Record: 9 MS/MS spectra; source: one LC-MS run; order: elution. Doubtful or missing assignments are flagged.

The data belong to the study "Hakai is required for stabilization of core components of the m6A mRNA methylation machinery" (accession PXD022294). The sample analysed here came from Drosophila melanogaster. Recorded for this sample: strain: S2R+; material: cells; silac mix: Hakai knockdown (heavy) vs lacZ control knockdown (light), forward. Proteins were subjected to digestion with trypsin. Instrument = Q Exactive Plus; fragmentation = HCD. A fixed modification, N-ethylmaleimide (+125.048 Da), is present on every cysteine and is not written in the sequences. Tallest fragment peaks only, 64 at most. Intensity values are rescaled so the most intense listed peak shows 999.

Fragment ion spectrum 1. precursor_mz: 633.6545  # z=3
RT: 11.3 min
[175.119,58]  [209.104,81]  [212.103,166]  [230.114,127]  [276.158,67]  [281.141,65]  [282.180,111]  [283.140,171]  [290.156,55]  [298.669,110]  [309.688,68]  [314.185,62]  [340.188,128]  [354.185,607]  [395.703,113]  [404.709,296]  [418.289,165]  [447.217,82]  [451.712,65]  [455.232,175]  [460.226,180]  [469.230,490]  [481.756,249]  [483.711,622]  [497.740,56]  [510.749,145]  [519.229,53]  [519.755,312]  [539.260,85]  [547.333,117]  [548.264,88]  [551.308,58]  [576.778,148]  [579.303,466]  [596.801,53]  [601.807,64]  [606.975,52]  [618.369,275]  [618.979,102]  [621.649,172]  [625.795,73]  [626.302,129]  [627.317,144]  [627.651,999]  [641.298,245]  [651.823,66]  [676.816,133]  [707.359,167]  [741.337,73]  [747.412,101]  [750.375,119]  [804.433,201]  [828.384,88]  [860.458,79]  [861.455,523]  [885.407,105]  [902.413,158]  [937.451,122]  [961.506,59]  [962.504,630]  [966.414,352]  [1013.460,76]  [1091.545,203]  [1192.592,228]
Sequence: FR[Label:13C(6)15N(4)]QHQTETGGEAEK[Label:13C(6)15N(2)]PR[Label:13C(6)15N(4)] - 99%
Assigned peaks:
[175.119,58](unknown)  [209.104,81](unknown)  [212.103,166](int(QT-H2O))  [230.114,127](int(QT))  [276.158,67](unknown)  [281.141,65](unknown)  [282.180,111](y2+)  [283.140,171](unknown)  [290.156,55](b4++)  [298.669,110](unknown)  [309.688,68](y5++)  [314.185,62](b2+)  [340.188,128](unknown)  [354.185,607](b5++)  [395.703,113](b6-H2O++)  [404.709,296](b6++)  [418.289,165](y3+)  [447.217,82](unknown)  [451.712,65](unknown)  [455.232,175](unknown)  [460.226,180](b7-H2O++)  [469.230,490](b7++)  [481.756,249](y9++)  [483.711,622](unknown)  [497.740,56](unknown)  [510.749,145](b8-H2O++)  [519.229,53](unknown)  [519.755,312](b8++)  [539.260,85](b9-H2O++)  [547.333,117](y4+)  [548.264,88](b9++)  [551.308,58](a4+)  [576.778,148](b10++)  [579.303,466](b4+)  [596.801,53](y11++)  [601.807,64](unknown)  [606.975,52](unknown)  [618.369,275](y5+)  [618.979,102](unknown)  [621.649,172](unknown)  [625.795,73](unknown)  [626.302,129](unknown)  [627.317,144](unknown)  [627.651,999](prec-H2O+++)  [641.298,245](b11++)  [651.823,66](y12-H2O++)  [676.816,133](b12++)  [707.359,167](b5+)  [741.337,73](b13++)  [747.412,101](y6+)  [750.375,119](unknown)  [804.433,201](y7+)  [828.384,88](unknown)  [860.458,79](unknown)  [861.455,523](y8+)  [885.407,105](unknown)  [902.413,158](unknown)  [937.451,122](b7+)  [961.506,59](unknown)  [962.504,630](y9+)  [966.414,352](unknown)  [1013.460,76](unknown)  [1091.545,203](y10+)  [1192.592,228](y11+)

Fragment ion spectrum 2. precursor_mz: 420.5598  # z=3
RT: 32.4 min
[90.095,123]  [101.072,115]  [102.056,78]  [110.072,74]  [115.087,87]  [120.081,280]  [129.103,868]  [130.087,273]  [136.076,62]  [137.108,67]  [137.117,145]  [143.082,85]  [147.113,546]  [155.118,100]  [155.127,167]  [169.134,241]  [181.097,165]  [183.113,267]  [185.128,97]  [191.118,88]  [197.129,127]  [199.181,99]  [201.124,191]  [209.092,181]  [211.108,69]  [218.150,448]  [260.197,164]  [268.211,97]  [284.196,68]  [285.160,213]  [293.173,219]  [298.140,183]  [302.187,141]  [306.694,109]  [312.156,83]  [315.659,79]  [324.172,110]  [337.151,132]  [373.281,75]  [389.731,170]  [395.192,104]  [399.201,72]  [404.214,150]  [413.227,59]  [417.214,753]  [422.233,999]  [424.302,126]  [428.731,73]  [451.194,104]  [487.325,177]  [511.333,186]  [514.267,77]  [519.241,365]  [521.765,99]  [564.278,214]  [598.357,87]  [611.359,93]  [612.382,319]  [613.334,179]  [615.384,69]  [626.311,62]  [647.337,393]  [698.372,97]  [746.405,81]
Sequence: [Delta:H(2)C(2)]-FKDPVKDGEAK - 85%
Assigned peaks:
[90.095,123](unknown)  [101.072,115](unknown)  [102.056,78](imm. E)  [110.072,74](unknown)  [115.087,87](unknown)  [120.081,280](imm. F)  [129.103,868](y1-H2O+)  [130.087,273](y1-NH3+)  [136.076,62](unknown)  [137.108,67](unknown)  [137.117,145](unknown)  [143.082,85](b2-NH3++)  [147.113,546](y1+)  [155.118,100](unknown)  [155.127,167](unknown)  [169.134,241](int(PV-CO))  [181.097,165](unknown)  [183.113,267](unknown)  [185.128,97](unknown)  [191.118,88](unknown)  [197.129,127](int(PV))  [199.181,99](unknown)  [201.124,191](y2-NH3+)  [209.092,181](unknown)  [211.108,69](unknown)  [218.150,448](y2+)  [260.197,164](unknown)  [268.211,97](unknown)  [284.196,68](unknown)  [285.160,213](b2-NH3+)  [293.173,219](unknown)  [298.140,183](unknown)  [302.187,141](b2+)  [306.694,109](unknown)  [312.156,83](int(DPV))  [315.659,79](y6-NH3++)  [324.172,110](y6++)  [337.151,132](unknown)  [373.281,75](unknown)  [389.731,170](unknown)  [395.192,104](unknown)  [399.201,72](b3-H2O+)  [404.214,150](y4+)  [413.227,59](y8-H2O++)  [417.214,753](b3+)  [422.233,999](y8++)  [424.302,126](unknown)  [428.731,73](b7++)  [451.194,104](unknown)  [487.325,177](unknown)  [511.333,186](unknown)  [514.267,77](b4+)  [519.241,365](y5+)  [521.765,99](b9++)  [564.278,214](unknown)  [598.357,87](unknown)  [611.359,93](unknown)  [612.382,319](unknown)  [613.334,179](b5+)  [615.384,69](unknown)  [626.311,62](int(PVKDGE))  [647.337,393](y6+)  [698.372,97](unknown)  [746.405,81](y7+)

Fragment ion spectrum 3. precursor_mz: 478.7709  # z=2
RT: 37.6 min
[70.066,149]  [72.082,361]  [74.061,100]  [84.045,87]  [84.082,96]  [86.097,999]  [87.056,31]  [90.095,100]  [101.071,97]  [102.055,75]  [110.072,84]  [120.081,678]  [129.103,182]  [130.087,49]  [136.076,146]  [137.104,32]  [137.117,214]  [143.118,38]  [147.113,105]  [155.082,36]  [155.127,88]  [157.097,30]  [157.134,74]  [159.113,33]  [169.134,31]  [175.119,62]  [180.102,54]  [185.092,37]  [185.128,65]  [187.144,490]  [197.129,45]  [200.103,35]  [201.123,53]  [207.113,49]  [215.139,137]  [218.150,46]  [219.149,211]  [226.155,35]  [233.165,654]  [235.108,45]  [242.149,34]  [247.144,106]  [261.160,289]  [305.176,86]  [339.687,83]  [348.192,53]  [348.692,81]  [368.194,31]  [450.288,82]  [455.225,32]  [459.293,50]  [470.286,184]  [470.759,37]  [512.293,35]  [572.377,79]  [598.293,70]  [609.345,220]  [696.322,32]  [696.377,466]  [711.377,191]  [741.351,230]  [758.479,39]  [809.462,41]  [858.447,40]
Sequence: FLSPAQASK[Label:13C(6)15N(2)] - 98%
Assigned peaks:
[70.066,149](imm. P)  [72.082,361](unknown)  [74.061,100](unknown)  [84.045,87](imm. Q-NH3)  [84.082,96](unknown)  [86.097,999](imm. L/I)  [87.056,31](unknown)  [90.095,100](unknown)  [101.071,97](imm. Q)  [102.055,75](unknown)  [110.072,84](unknown)  [120.081,678](imm. F)  [129.103,182](unknown)  [130.087,49](unknown)  [136.076,146](unknown)  [137.104,32](unknown)  [137.117,214](y1-H2O+)  [143.118,38](unknown)  [147.113,105](unknown)  [155.082,36](unknown)  [155.127,88](y1+)  [157.097,30](int(SP-CO))  [157.134,74](unknown)  [159.113,33](unknown)  [169.134,31](unknown)  [175.119,62](unknown)  [180.102,54](unknown)  [185.092,37](int(SP))  [185.128,65](unknown)  [187.144,490](unknown)  [197.129,45](unknown)  [200.103,35](int(AQ))  [201.123,53](int(LS))  [207.113,49](unknown)  [215.139,137](unknown)  [218.150,46](unknown)  [219.149,211](unknown)  [226.155,35](unknown)  [233.165,654](a2+)  [235.108,45](unknown)  [242.149,34](unknown)  [247.144,106](unknown)  [261.160,289](b2+)  [305.176,86](y6++)  [339.687,83](y7-H2O++)  [348.192,53](b3+)  [348.692,81](y7++)  [368.194,31](int(PAQA))  [450.288,82](unknown)  [455.225,32](int(PAQAS))  [459.293,50](unknown)  [470.286,184](unknown)  [470.759,37](unknown)  [512.293,35](y5+)  [572.377,79](unknown)  [598.293,70](unknown)  [609.345,220](y6+)  [696.322,32](unknown)  [696.377,466](y7+)  [711.377,191](unknown)  [741.351,230](unknown)  [758.479,39](unknown)  [809.462,41](y8+)  [858.447,40](unknown)

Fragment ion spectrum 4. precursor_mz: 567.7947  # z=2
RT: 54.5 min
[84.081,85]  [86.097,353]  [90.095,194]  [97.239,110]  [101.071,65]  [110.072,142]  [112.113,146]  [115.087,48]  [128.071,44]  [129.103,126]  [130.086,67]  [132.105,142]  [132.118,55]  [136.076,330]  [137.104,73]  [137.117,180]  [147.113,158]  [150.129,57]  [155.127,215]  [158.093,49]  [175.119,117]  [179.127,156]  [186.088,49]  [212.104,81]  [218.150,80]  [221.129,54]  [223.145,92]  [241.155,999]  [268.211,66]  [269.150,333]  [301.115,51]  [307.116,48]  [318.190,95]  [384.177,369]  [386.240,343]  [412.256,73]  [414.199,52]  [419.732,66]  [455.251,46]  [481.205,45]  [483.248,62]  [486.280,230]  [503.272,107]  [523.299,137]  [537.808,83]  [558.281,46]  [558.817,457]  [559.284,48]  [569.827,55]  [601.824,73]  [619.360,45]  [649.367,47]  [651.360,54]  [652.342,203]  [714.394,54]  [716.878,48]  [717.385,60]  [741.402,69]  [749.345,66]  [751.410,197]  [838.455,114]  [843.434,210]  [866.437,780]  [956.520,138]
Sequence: [Delta:H(2)C(2)]-ELDVEHPAAK - 75%
Assigned peaks:
[84.081,85](imm. K-NH3)  [86.097,353](imm. L/I)  [90.095,194](unknown)  [97.239,110](unknown)  [101.071,65](unknown)  [110.072,142](imm. H)  [112.113,146](unknown)  [115.087,48](unknown)  [128.071,44](a1+)  [129.103,126](y1-H2O+)  [130.086,67](y1-NH3+)  [132.105,142](unknown)  [132.118,55](unknown)  [136.076,330](unknown)  [137.104,73](unknown)  [137.117,180](unknown)  [147.113,158](y1+)  [150.129,57](unknown)  [155.127,215](unknown)  [158.093,49](unknown)  [175.119,117](unknown)  [179.127,156](unknown)  [186.088,49](unknown)  [212.104,81](unknown)  [218.150,80](y2+)  [221.129,54](unknown)  [223.145,92](unknown)  [241.155,999](a2+)  [268.211,66](unknown)  [269.150,333](b2+)  [301.115,51](unknown)  [307.116,48](unknown)  [318.190,95](unknown)  [384.177,369](b3+)  [386.240,343](y4+)  [412.256,73](unknown)  [414.199,52](unknown)  [419.732,66](unknown)  [455.251,46](a4+)  [481.205,45](int(DVEH))  [483.248,62](b4+)  [486.280,230](unknown)  [503.272,107](unknown)  [523.299,137](y5+)  [537.808,83](unknown)  [558.281,46](unknown)  [558.817,457](unknown)  [559.284,48](prec-NH3++)  [569.827,55](unknown)  [601.824,73](unknown)  [619.360,45](unknown)  [649.367,47](unknown)  [651.360,54](unknown)  [652.342,203](y6+)  [714.394,54](unknown)  [716.878,48](unknown)  [717.385,60](unknown)  [741.402,69](unknown)  [749.345,66](b6+)  [751.410,197](y7+)  [838.455,114](unknown)  [843.434,210](unknown)  [866.437,780](y8+)  [956.520,138](unknown)

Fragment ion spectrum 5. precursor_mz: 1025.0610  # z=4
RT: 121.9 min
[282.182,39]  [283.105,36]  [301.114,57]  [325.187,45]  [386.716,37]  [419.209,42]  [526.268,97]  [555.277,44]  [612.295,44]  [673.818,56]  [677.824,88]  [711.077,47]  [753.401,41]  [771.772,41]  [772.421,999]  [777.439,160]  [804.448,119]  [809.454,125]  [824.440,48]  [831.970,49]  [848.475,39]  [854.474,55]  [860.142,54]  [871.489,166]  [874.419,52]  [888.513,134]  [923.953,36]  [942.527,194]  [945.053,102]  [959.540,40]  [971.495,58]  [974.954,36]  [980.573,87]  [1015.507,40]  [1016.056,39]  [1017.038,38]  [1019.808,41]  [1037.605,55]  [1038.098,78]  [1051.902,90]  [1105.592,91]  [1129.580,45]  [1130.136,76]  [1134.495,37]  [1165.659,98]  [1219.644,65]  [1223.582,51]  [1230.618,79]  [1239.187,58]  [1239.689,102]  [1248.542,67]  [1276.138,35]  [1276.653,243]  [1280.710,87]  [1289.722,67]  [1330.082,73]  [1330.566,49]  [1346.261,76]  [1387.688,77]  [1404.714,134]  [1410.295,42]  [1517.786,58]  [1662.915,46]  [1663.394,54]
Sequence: GATIPYRPKPQVTGPVILANGQAFTIQGNYAVPTQEVAK at M+2 - 90%
Assigned peaks:
[282.182,39](unknown)  [283.105,36](unknown)  [301.114,57](unknown)  [325.187,45](b4-H2O+)  [386.716,37](y7++)  [419.209,42](unknown)  [526.268,97](unknown)  [555.277,44](int(PTQEV))  [612.295,44](unknown)  [673.818,56](unknown)  [677.824,88](unknown)  [711.077,47](b21+++)  [753.401,41](unknown)  [771.772,41](unknown)  [772.421,999](y7+)  [777.439,160](b23+++)  [804.448,119](unknown)  [809.454,125](unknown)  [824.440,48](unknown)  [831.970,49](b16++)  [848.475,39](unknown)  [854.474,55](y8-NH3+)  [860.142,54](b25+++)  [871.489,166](y8+)  [874.419,52](unknown)  [888.513,134](b17++)  [923.953,36](unknown)  [942.527,194](y9+)  [945.053,102](b18++)  [959.540,40](b28+++)  [971.495,58](unknown)  [974.954,36](unknown)  [980.573,87](b19++)  [1015.507,40](unknown)  [1016.056,39](unknown)  [1017.038,38](unknown)  [1019.808,41](unknown)  [1037.605,55](b20++)  [1038.098,78](b20++ isotope)  [1051.902,90](b30+++)  [1105.592,91](y10+)  [1129.580,45](unknown)  [1130.136,76](b22++)  [1134.495,37](unknown)  [1165.659,98](b23++)  [1219.644,65](y11+)  [1223.582,51](unknown)  [1230.618,79](unknown)  [1239.187,58](b24++)  [1239.689,102](b24++ isotope)  [1248.542,67](unknown)  [1276.138,35](unknown)  [1276.653,243](y12+)  [1280.710,87](b25-H2O++)  [1289.722,67](b25++)  [1330.082,73](unknown)  [1330.566,49](unknown)  [1346.261,76](b26++)  [1387.688,77](y13-NH3+)  [1404.714,134](y13+)  [1410.295,42](b27++)  [1517.786,58](y14+)  [1662.915,46](b16+)  [1663.394,54](unknown)

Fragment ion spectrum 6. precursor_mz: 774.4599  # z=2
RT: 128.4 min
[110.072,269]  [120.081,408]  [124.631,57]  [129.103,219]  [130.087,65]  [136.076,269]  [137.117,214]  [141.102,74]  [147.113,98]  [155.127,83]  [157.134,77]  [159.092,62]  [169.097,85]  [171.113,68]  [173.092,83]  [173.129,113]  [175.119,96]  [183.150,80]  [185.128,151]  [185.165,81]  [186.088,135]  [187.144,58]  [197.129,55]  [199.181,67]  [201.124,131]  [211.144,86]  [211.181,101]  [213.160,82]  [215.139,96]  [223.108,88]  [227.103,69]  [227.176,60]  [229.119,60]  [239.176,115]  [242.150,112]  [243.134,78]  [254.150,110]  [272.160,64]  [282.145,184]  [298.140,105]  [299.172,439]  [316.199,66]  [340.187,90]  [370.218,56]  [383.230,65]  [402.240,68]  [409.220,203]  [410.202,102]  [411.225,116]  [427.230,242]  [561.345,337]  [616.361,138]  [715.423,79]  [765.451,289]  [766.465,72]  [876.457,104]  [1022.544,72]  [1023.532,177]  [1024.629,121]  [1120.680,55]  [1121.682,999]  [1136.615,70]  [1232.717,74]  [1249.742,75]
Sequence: QGLQPPVLVFVQSK[Label:13C(6)15N(2)] - 99%
Assigned peaks:
[110.072,269](unknown)  [120.081,408](imm. F)  [124.631,57](unknown)  [129.103,219](unknown)  [130.087,65](unknown)  [136.076,269](unknown)  [137.117,214](y1-H2O+)  [141.102,74](unknown)  [147.113,98](unknown)  [155.127,83](y1+)  [157.134,77](unknown)  [159.092,62](unknown)  [169.097,85](unknown)  [171.113,68](int(GL))  [173.092,83](unknown)  [173.129,113](unknown)  [175.119,96](unknown)  [183.150,80](unknown)  [185.128,151](unknown)  [185.165,81](int(VL-CO))  [186.088,135](b2+)  [187.144,58](unknown)  [197.129,55](int(PV))  [199.181,67](unknown)  [201.124,131](unknown)  [211.144,86](unknown)  [211.181,101](unknown)  [213.160,82](int(VL))  [215.139,96](unknown)  [223.108,88](unknown)  [227.103,69](unknown)  [227.176,60](unknown)  [229.119,60](unknown)  [239.176,115](unknown)  [242.150,112](int(LQ))  [243.134,78](unknown)  [254.150,110](unknown)  [272.160,64](unknown)  [282.145,184](b3-NH3+)  [298.140,105](unknown)  [299.172,439](b3+)  [316.199,66](unknown)  [340.187,90](unknown)  [370.218,56](y3+)  [383.230,65](unknown)  [402.240,68](unknown)  [409.220,203](b4-H2O+)  [410.202,102](b4-NH3+)  [411.225,116](unknown)  [427.230,242](b4+)  [561.345,337](y10++)  [616.361,138](y5+)  [715.423,79](y6+)  [765.451,289](prec-H2O++)  [766.465,72](unknown)  [876.457,104](unknown)  [1022.544,72](unknown)  [1023.532,177](unknown)  [1024.629,121](y9+)  [1120.680,55](unknown)  [1121.682,999](y10+)  [1136.615,70](unknown)  [1232.717,74](y11-NH3+)  [1249.742,75](y11+)

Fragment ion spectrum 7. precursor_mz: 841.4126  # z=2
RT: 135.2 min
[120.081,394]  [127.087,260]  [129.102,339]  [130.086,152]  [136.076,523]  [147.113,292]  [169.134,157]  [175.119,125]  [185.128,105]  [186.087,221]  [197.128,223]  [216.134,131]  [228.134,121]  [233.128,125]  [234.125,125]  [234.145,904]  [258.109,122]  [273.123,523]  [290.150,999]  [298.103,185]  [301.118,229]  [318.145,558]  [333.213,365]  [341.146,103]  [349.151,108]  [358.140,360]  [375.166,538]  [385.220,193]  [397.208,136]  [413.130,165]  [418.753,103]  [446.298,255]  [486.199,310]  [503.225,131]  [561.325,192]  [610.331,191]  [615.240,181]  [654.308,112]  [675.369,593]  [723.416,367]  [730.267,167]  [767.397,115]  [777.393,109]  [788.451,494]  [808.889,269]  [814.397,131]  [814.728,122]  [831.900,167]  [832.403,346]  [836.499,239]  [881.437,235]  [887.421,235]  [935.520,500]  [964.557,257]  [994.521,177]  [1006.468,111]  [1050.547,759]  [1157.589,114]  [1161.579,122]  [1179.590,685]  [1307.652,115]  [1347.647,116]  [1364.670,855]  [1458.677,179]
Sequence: [Delta:H(2)C(2)]-QYGQEDFLNDLVSK - 35%
Assigned peaks:
[120.081,394](imm. F)  [127.087,260](a1+)  [129.102,339](y1-H2O+)  [130.086,152](y1-NH3+)  [136.076,523](imm. Y)  [147.113,292](y1+)  [169.134,157](unknown)  [175.119,125](unknown)  [185.128,105](unknown)  [186.087,221](int(GQ))  [197.128,223](unknown)  [216.134,131](y2-H2O+)  [228.134,121](int(LN))  [233.128,125](unknown)  [234.125,125](unknown)  [234.145,904](y2+)  [258.109,122](int(QE))  [273.123,523](unknown)  [290.150,999](a2+)  [298.103,185](unknown)  [301.118,229](b2-NH3+)  [318.145,558](b2+)  [333.213,365](y3+)  [341.146,103](unknown)  [349.151,108](int(YGQ))  [358.140,360](b3-NH3+)  [375.166,538](b3+)  [385.220,193](unknown)  [397.208,136](unknown)  [413.130,165](unknown)  [418.753,103](unknown)  [446.298,255](y4+)  [486.199,310](b4-NH3+)  [503.225,131](b4+)  [561.325,192](y5+)  [610.331,191](unknown)  [615.240,181](b5-NH3+)  [654.308,112](unknown)  [675.369,593](y6+)  [723.416,367](unknown)  [730.267,167](b6-NH3+)  [767.397,115](unknown)  [777.393,109](unknown)  [788.451,494](y7+)  [808.889,269](unknown)  [814.397,131](unknown)  [814.728,122](unknown)  [831.900,167](unknown)  [832.403,346](prec-H2O++)  [836.499,239](unknown)  [881.437,235](unknown)  [887.421,235](unknown)  [935.520,500](y8+)  [964.557,257](unknown)  [994.521,177](unknown)  [1006.468,111](unknown)  [1050.547,759](y9+)  [1157.589,114](unknown)  [1161.579,122](y10-H2O+)  [1179.590,685](y10+)  [1307.652,115](y11+)  [1347.647,116](y12-NH3+)  [1364.670,855](y12+)  [1458.677,179](unknown)

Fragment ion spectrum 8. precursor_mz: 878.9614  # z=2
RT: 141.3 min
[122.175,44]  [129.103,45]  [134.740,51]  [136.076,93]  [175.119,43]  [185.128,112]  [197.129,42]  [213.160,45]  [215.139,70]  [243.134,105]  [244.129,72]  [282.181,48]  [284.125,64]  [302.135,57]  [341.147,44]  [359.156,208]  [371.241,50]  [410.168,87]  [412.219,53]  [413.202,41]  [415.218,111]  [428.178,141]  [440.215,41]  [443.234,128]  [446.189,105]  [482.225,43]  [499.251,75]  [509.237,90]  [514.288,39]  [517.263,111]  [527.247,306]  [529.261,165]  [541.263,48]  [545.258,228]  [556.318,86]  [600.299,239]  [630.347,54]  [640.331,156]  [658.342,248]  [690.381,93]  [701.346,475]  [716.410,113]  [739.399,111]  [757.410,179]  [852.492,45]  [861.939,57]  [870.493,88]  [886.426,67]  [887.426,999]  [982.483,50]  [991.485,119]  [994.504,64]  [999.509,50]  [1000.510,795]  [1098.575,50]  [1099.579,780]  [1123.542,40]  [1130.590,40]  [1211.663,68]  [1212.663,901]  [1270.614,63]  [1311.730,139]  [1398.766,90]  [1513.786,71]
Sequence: SGVDSVIVLWTANTER[Label:13C(6)15N(4)] - 99%
Assigned peaks:
[122.175,44](unknown)  [129.103,45](unknown)  [134.740,51](unknown)  [136.076,93](unknown)  [175.119,43](unknown)  [185.128,112](y1+)  [197.129,42](unknown)  [213.160,45](int(VI))  [215.139,70](unknown)  [243.134,105](unknown)  [244.129,72](b3+)  [282.181,48](unknown)  [284.125,64](int(VDS-H2O))  [302.135,57](int(VDS))  [341.147,44](b4-H2O+)  [359.156,208](b4+)  [371.241,50](unknown)  [410.168,87](unknown)  [412.219,53](unknown)  [413.202,41](unknown)  [415.218,111](y3+)  [428.178,141](b5-H2O+)  [440.215,41](unknown)  [443.234,128](unknown)  [446.189,105](b5+)  [482.225,43](unknown)  [499.251,75](unknown)  [509.237,90](unknown)  [514.288,39](unknown)  [517.263,111](a6+)  [527.247,306](b6-H2O+)  [529.261,165](y4+)  [541.263,48](unknown)  [545.258,228](b6+)  [556.318,86](unknown)  [600.299,239](y5+)  [630.347,54](a7+)  [640.331,156](b7-H2O+)  [658.342,248](b7+)  [690.381,93](unknown)  [701.346,475](y6+)  [716.410,113](unknown)  [739.399,111](b8-H2O+)  [757.410,179](b8+)  [852.492,45](b9-H2O+)  [861.939,57](unknown)  [870.493,88](b9+)  [886.426,67](unknown)  [887.426,999](y7+)  [982.483,50](unknown)  [991.485,119](unknown)  [994.504,64](unknown)  [999.509,50](unknown)  [1000.510,795](y8+)  [1098.575,50](unknown)  [1099.579,780](y9+)  [1123.542,40](unknown)  [1130.590,40](unknown)  [1211.663,68](unknown)  [1212.663,901](y10+)  [1270.614,63](unknown)  [1311.730,139](y11+)  [1398.766,90](y12+)  [1513.786,71](y13+)

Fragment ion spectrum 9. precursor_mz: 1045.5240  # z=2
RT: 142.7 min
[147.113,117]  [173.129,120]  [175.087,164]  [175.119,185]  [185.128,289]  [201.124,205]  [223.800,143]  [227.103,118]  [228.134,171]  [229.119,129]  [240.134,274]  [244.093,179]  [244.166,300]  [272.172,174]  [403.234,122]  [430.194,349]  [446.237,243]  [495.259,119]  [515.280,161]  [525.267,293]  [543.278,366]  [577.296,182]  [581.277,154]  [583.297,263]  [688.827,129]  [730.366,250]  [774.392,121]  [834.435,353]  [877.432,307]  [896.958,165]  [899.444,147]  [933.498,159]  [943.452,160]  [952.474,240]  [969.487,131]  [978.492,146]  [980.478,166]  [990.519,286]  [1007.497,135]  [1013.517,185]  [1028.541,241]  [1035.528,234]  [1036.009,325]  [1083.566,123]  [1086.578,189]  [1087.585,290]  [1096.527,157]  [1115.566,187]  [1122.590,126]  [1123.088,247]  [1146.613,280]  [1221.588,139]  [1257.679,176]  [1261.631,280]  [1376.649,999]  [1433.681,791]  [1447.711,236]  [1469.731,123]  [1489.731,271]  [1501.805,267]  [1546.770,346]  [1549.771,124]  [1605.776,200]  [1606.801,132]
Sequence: SVQDLLGDDGVLFFHSSPR at M+1 - 99%
Assigned peaks:
[147.113,117](unknown)  [173.129,120](unknown)  [175.087,164](unknown)  [175.119,185](y1+)  [185.128,289](unknown)  [201.124,205](int(DL-CO))  [223.800,143](unknown)  [227.103,118](unknown)  [228.134,171](int(VQ))  [229.119,129](int(DL))  [240.134,274](unknown)  [244.093,179](int(QD))  [244.166,300](unknown)  [272.172,174](y2+)  [403.234,122](unknown)  [430.194,349](b4+)  [446.237,243](y4+)  [495.259,119](unknown)  [515.280,161](a5+)  [525.267,293](b5-H2O+)  [543.278,366](b5+)  [577.296,182](unknown)  [581.277,154](unknown)  [583.297,263](y5+)  [688.827,129](unknown)  [730.366,250](y6+)  [774.392,121](unknown)  [834.435,353](unknown)  [877.432,307](y7+)  [896.958,165](unknown)  [899.444,147](unknown)  [933.498,159](unknown)  [943.452,160](unknown)  [952.474,240](unknown)  [969.487,131](unknown)  [978.492,146](unknown)  [980.478,166](unknown)  [990.519,286](y8+)  [1007.497,135](unknown)  [1013.517,185](unknown)  [1028.541,241](unknown)  [1035.528,234](unknown)  [1036.009,325](prec-H2O++)  [1083.566,123](unknown)  [1086.578,189](unknown)  [1087.585,290](unknown)  [1096.527,157](unknown)  [1115.566,187](unknown)  [1122.590,126](unknown)  [1123.088,247](unknown)  [1146.613,280](y10+)  [1221.588,139](unknown)  [1257.679,176](unknown)  [1261.631,280](y11+)  [1376.649,999](unknown)  [1433.681,791](y13+)  [1447.711,236](unknown)  [1469.731,123](unknown)  [1489.731,271](b14-NH3+)  [1501.805,267](unknown)  [1546.770,346](y14+)  [1549.771,124](unknown)  [1605.776,200](unknown)  [1606.801,132](unknown)